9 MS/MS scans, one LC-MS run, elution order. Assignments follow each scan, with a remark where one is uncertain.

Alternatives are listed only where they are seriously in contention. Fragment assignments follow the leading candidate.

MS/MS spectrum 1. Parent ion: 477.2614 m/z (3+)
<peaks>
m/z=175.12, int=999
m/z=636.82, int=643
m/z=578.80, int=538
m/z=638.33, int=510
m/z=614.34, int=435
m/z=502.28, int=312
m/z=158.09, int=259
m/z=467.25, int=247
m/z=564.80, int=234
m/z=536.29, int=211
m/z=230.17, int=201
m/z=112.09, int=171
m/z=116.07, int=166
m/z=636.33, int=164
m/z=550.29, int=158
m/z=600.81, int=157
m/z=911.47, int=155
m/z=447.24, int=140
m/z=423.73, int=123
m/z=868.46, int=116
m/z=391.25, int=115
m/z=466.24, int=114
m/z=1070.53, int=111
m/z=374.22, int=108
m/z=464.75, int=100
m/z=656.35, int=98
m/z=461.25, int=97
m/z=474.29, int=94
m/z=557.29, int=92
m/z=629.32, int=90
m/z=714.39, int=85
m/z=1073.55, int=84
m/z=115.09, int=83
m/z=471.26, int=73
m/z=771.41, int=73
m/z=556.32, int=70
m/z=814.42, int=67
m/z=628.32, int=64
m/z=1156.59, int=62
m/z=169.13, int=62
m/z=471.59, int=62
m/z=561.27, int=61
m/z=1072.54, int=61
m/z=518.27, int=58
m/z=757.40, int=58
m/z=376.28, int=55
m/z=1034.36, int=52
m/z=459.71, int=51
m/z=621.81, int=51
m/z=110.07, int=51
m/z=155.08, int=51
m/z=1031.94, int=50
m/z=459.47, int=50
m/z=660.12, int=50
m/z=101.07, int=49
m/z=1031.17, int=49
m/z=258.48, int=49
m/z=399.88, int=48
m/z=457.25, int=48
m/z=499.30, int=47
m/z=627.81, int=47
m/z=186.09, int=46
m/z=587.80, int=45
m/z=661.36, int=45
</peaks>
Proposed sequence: no confident match
Precursor neutral mass: 1428.762 Da

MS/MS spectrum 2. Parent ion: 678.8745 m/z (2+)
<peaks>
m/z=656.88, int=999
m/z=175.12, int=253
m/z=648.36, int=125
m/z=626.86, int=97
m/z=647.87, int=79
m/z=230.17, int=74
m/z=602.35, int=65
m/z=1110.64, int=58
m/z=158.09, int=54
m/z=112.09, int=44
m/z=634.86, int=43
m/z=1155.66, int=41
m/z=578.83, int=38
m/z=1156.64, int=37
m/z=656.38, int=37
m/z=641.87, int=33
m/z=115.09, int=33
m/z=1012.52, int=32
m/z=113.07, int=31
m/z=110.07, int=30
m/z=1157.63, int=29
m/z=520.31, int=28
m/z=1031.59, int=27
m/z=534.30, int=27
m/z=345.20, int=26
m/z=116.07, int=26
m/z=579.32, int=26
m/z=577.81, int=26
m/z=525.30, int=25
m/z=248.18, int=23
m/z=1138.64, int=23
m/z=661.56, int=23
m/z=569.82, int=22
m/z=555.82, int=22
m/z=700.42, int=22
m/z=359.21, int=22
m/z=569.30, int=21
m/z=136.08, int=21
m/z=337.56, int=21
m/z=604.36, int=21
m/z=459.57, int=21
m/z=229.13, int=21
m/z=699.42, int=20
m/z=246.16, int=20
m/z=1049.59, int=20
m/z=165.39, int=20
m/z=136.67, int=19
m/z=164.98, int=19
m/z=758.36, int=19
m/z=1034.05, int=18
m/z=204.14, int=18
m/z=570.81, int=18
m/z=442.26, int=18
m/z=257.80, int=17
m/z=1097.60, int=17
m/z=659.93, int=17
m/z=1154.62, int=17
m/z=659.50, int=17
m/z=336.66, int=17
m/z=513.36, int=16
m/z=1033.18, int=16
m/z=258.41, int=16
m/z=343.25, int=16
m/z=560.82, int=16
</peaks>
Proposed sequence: none found
Precursor neutral mass: 1355.734 Da

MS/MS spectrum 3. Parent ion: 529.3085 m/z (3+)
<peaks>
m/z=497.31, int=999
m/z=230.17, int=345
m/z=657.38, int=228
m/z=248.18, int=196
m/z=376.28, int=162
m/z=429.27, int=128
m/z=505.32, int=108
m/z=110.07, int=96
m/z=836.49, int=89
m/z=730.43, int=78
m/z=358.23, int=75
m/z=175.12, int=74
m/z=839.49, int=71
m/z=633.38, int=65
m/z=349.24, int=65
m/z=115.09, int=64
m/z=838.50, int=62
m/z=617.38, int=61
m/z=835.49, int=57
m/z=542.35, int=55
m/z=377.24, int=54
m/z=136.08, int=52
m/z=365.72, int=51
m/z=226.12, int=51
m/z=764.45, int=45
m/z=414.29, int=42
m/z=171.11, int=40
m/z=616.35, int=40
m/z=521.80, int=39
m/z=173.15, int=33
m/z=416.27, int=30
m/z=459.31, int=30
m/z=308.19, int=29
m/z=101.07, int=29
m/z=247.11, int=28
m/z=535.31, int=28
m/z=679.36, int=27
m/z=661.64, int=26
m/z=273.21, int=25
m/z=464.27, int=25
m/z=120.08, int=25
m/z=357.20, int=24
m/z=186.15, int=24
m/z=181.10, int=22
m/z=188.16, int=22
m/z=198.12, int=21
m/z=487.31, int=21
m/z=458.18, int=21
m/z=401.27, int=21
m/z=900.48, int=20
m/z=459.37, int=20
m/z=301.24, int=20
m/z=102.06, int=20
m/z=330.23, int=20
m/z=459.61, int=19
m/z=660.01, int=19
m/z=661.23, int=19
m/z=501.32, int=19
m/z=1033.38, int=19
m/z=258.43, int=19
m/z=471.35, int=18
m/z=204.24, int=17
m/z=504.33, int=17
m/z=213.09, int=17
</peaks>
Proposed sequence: unknown
Precursor neutral mass: 1584.904 Da

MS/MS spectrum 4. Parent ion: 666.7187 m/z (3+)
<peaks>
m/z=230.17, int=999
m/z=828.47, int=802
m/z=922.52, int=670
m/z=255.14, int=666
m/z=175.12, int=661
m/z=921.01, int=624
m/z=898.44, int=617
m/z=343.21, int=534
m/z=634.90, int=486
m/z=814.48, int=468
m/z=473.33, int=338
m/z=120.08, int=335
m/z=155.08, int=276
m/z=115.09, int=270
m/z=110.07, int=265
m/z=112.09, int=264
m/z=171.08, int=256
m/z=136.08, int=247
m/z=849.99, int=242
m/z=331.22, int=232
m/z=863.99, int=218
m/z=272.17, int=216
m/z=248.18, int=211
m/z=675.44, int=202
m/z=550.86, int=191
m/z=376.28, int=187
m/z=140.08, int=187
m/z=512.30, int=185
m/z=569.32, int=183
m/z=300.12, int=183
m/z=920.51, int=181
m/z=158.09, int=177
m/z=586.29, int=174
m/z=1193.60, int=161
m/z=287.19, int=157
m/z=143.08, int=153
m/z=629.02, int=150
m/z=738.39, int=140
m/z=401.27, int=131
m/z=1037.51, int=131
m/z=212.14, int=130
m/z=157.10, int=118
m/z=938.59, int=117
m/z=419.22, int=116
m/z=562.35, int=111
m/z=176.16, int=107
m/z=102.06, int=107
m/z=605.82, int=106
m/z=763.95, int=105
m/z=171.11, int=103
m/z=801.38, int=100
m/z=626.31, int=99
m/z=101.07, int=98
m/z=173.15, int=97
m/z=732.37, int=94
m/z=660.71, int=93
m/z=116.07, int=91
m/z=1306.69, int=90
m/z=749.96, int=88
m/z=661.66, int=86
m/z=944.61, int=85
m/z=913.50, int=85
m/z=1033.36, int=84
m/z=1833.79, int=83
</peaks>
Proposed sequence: not identified
Precursor neutral mass: 1997.134 Da

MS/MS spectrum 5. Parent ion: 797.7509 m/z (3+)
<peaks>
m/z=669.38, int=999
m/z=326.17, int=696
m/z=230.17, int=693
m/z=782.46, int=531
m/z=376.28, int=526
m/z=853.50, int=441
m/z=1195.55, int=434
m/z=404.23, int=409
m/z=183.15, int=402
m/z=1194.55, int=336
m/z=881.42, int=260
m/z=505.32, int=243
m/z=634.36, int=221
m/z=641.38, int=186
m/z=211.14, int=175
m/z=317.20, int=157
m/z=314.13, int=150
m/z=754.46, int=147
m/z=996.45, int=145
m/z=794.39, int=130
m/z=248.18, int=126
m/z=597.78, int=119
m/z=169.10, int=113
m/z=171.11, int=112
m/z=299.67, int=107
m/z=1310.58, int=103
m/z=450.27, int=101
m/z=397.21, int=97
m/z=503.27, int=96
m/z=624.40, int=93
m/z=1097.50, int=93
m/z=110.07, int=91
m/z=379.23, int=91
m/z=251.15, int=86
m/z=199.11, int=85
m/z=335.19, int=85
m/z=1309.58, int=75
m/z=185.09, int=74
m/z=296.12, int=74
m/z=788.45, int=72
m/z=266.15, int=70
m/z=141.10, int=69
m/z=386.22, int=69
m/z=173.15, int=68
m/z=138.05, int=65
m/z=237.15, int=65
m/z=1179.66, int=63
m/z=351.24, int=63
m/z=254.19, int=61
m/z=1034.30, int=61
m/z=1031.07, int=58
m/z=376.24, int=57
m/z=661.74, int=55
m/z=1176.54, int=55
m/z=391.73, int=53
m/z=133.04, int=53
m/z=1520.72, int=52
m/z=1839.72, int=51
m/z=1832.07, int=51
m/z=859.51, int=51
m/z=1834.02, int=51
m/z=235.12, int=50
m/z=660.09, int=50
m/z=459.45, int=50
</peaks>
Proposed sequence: not identified
Precursor neutral mass: 2390.231 Da

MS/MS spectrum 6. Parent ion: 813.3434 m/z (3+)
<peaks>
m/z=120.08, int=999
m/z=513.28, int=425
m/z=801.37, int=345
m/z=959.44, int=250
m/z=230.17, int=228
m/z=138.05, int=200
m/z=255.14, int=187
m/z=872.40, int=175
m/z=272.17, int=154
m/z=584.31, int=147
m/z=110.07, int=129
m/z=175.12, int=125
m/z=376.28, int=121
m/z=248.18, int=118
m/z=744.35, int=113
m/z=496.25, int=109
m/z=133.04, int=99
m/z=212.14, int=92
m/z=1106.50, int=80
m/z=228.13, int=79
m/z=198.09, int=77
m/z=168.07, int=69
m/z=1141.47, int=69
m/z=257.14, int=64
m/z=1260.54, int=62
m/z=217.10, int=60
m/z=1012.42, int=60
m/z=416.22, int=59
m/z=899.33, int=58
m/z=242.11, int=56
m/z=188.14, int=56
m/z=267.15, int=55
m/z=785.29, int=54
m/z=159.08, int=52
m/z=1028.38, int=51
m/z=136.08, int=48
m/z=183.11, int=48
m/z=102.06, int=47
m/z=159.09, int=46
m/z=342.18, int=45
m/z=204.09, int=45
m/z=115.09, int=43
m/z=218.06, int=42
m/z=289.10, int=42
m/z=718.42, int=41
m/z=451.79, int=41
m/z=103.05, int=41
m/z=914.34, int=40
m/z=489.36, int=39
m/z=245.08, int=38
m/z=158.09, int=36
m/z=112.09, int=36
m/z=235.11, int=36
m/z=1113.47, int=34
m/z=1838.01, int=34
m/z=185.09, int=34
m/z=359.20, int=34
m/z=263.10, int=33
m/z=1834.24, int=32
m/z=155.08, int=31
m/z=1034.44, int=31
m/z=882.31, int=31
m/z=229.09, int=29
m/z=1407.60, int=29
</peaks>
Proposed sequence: none found
Precursor neutral mass: 2437.008 Da

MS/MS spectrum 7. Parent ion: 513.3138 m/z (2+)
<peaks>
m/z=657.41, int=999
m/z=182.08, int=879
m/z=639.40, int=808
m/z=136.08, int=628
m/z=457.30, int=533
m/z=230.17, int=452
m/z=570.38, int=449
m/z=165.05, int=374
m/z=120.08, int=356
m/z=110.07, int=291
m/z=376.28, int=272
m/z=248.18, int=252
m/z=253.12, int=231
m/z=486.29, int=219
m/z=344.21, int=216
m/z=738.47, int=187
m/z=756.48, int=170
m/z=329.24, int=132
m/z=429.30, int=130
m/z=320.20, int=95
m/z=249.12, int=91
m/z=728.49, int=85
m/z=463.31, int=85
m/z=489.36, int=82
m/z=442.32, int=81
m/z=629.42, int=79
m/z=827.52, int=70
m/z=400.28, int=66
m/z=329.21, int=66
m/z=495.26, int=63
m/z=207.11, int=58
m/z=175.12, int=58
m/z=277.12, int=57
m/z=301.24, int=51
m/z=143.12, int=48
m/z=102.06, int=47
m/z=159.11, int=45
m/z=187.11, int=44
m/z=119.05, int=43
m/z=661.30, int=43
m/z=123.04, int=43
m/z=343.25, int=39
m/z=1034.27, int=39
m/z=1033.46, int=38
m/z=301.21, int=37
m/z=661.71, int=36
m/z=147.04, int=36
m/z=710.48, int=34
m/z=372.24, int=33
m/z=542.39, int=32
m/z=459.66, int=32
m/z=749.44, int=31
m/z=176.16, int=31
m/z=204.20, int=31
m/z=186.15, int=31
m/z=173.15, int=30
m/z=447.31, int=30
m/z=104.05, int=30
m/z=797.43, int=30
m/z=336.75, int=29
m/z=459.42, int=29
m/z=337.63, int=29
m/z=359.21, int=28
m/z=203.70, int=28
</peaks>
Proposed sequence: no confident match
Precursor neutral mass: 1024.613 Da

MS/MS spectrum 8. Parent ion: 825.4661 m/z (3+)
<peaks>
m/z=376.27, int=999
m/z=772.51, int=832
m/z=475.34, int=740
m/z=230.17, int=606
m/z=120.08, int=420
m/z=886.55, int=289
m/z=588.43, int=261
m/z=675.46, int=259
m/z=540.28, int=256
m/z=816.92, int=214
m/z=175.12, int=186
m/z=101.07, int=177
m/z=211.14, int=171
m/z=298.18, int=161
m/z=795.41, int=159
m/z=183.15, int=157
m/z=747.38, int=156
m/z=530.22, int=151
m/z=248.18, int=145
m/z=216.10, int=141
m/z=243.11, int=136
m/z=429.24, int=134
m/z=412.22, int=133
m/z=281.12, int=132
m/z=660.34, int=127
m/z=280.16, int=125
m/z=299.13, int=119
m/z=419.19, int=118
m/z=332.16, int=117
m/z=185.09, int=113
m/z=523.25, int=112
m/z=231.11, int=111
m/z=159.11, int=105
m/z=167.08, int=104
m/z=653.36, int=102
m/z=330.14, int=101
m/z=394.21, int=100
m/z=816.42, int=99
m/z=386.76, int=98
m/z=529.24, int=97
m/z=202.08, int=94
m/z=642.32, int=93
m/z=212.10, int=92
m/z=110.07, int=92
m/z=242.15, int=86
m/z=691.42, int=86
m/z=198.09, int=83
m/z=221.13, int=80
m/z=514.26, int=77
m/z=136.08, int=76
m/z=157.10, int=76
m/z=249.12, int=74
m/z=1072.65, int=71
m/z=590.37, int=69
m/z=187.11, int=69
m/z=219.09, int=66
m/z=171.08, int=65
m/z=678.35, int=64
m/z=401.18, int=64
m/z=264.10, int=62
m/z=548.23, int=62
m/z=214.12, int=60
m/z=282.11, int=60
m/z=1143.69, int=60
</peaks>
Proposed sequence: not identified
Precursor neutral mass: 2473.376 Da

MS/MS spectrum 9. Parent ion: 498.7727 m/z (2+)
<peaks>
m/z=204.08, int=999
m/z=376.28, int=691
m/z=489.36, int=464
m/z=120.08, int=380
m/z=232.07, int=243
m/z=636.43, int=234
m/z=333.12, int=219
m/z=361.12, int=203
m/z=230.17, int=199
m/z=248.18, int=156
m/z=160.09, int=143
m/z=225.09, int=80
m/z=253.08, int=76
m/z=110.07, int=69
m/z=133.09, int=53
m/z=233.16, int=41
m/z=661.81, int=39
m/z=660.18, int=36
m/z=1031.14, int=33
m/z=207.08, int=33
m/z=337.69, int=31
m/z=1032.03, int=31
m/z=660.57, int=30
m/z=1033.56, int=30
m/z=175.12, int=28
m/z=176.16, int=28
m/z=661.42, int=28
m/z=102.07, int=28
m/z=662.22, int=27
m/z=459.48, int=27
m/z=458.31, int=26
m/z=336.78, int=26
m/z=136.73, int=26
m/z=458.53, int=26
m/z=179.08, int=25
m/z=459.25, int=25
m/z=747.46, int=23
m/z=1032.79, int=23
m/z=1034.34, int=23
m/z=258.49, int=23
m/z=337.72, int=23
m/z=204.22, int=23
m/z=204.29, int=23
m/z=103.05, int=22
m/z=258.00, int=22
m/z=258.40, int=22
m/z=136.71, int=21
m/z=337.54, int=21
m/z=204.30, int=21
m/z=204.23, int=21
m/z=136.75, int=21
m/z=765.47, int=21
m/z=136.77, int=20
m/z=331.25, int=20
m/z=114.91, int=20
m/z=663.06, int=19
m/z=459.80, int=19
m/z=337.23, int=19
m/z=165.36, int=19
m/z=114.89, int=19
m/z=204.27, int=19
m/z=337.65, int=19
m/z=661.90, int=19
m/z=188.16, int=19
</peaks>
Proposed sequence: unassigned
Precursor neutral mass: 995.531 Da

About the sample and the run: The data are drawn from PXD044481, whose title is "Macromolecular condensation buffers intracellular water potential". Sample origin: Mus musculus. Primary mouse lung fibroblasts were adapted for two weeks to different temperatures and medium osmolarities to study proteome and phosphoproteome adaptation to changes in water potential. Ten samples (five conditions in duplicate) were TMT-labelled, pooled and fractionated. Conditions of this sample: material: primary lung fibroblasts; tmt channels: control, hypoosmotic, hyperosmotic, low temperature, high temperature (duplicates) mixed in one run. Peptides were produced with trypsin as the protease. Precursors were fragmented using HCD; instrument: Q Exactive.